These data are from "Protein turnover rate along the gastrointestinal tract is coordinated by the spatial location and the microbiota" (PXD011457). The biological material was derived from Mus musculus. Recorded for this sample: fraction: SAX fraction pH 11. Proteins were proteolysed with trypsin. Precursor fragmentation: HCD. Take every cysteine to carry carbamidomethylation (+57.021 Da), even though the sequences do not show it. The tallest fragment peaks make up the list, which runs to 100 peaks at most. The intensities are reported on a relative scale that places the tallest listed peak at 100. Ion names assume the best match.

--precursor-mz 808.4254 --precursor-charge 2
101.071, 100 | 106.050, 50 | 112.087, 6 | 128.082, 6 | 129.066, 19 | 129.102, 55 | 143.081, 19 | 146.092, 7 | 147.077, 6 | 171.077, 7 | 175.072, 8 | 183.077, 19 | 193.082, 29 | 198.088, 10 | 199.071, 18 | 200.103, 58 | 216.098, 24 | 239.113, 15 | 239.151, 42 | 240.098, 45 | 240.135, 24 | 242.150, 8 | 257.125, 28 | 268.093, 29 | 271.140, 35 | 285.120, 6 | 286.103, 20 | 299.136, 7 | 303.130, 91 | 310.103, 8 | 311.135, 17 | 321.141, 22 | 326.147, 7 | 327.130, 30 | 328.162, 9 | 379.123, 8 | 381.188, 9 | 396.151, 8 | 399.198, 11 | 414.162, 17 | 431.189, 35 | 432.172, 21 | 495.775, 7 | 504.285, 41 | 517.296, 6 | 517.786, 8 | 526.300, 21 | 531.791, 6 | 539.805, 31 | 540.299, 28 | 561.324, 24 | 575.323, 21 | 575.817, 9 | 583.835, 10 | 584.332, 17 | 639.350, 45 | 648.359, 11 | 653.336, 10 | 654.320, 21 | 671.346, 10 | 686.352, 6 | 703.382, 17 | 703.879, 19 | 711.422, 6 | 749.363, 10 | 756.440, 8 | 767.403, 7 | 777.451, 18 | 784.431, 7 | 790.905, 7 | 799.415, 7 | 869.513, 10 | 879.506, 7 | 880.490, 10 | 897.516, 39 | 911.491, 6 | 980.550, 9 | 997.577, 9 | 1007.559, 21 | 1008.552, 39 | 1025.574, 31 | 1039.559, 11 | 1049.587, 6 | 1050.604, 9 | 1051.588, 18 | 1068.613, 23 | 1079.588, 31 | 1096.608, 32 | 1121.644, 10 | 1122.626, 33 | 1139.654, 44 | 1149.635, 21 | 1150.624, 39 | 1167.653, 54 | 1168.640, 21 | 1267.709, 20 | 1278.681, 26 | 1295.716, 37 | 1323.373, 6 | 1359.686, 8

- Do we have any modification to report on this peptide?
  No, none to report.

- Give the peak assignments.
  106.050 -> y1 +S, 193.082 -> y2 +S, 321.141 -> y3 +Q, 1359.686 -> y12, 671.346 -> b5, 784.431 -> b6 +L, 897.516 -> b7 +L, 1025.574 -> b8 +Q, 1096.608 -> b9 +A, 1167.653 -> b10 +A, 584.332 -> b10++, 1295.716 -> b11 +Q, 648.359 -> b11++, 175.072 -> y2-H2O, 303.130 -> y3-H2O, 431.189 -> y4-H2O, 432.172 -> y4-NH3, 239.151 -> b2-H2O, 240.135 -> b2-NH3, 653.336 -> b5-H2O, 654.320 -> b5-NH3, 767.403 -> b6-NH3, 879.506 -> b7-H2O, 880.490 -> b7-NH3, 1007.559 -> b8-H2O, 1008.552 -> b8-NH3, 504.285 -> b8-H2O++, 1079.588 -> b9-NH3, 539.805 -> b9-H2O++, 540.299 -> b9-NH3++, 1149.635 -> b10-H2O, 1150.624 -> b10-NH3, 575.323 -> b10-H2O++, 575.817 -> b10-NH3++, 1278.681 -> b11-NH3, 639.350 -> b11-H2O++, 703.382 -> b12-H2O++, 703.879 -> b12-NH3++, 101.071 -> a1, 756.440 -> a6, 997.577 -> a8, 1068.613 -> a9, 1139.654 -> a10, 1267.709 -> a11, 799.415 -> parent-H2O++, 143.081 -> int(AA), 198.088 -> int(QS-H2O), 200.103 -> int(QA), 216.098 -> int(QS), 242.150 -> int(LQ), 257.125 -> int(QQ), 271.140 -> int(QAA), 328.162 -> int(AQQ), 399.198 -> int(QAAQ), 112.087 -> imm. R-NH3

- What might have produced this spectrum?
  QKEERLLQAAQQSS
Probability correct: 99%

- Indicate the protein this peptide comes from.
  Protein PET100 homolog, mitochondrial (Pet100, P0DJE0), residues 63 to 76.

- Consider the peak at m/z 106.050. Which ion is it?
  m/z 106.050 corresponds to y1, i.e. the last residue (S), charge 1+.

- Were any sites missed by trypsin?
  2 in total, after K2 and R5.

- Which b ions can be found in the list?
  b5, b6, b7, b8, b9, b10 and b11.